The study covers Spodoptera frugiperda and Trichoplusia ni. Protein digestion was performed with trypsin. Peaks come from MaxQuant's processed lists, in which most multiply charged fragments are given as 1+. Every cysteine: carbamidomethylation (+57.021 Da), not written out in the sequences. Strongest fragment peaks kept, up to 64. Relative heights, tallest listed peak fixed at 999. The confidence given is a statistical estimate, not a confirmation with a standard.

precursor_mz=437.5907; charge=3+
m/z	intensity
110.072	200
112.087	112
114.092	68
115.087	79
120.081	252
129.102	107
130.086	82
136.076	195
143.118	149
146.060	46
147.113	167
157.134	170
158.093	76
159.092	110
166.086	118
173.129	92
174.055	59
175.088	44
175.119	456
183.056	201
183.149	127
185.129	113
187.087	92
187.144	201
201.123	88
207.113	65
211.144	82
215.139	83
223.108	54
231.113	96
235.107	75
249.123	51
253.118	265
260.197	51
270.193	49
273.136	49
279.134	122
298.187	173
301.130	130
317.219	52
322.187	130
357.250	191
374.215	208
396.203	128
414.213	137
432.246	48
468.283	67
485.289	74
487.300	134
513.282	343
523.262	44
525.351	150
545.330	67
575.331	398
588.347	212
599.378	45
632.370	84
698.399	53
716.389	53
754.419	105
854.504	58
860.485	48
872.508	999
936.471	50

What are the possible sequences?
HYLVPLTIAQR, confident

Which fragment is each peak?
{"110.072": "Imm-H", "112.087": "Imm-R-NH3", "136.076": "Imm-Y", "158.093": "y1-NH3", "175.119": "y1", "273.136": "a2", "301.130": "b2", "374.215": "y3", "396.203": "b3-H2O", "414.213": "b3", "485.289": "a4", "487.300": "y4", "513.282": "b4", "588.347": "y5"}

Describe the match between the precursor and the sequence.
By calculation the m/z is 437.5908, which means an error of -0.3 ppm.

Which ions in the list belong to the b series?
b2, b3 and b4.